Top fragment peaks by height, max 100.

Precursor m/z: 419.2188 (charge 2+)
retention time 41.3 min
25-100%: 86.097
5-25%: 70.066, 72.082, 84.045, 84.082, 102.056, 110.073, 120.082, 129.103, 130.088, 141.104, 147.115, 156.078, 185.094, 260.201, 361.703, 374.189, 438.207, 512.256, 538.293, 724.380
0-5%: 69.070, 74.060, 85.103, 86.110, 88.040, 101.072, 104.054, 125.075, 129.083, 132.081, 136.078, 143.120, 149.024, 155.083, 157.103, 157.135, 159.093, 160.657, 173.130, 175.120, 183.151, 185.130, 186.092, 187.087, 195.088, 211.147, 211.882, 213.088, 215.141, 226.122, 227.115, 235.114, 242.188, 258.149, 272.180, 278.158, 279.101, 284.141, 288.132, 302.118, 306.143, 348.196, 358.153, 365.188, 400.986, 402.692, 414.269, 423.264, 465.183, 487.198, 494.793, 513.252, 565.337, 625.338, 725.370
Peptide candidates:
1. DPLFSMK	90%
Precursor mass error: +15.3 ppm; Protein match: Glucosamine-6-phosphate deaminase 2 (GNPDA2, Q8TDQ7); Position in protein: 267-273; Taxon: Homo sapiens; Specificity: one end was not made by the enzyme
Labelled peaks: y1 at 147.115, y2 at 278.158, y3 at 365.188, y4 at 512.256, y5 at 625.338, y6(2+) at 361.703, b2 at 213.088, y1-H2O at 129.103, y1-NH3 at 130.088, a1 at 88.040, a2 at 185.094, int. PL-CO at 183.151, int. PL at 211.147, int. LFS at 348.196, Imm-P at 70.066, Imm-K-NH3 at 84.082, Imm-L/I at 86.097, Imm-M at 104.054, Imm-F at 120.082

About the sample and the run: Organism(s): Homo sapiens. The sample: strain: HK-2; material: cells. Enzymatic digestion was performed using trypsin. Setup: Q Exactive, HCD.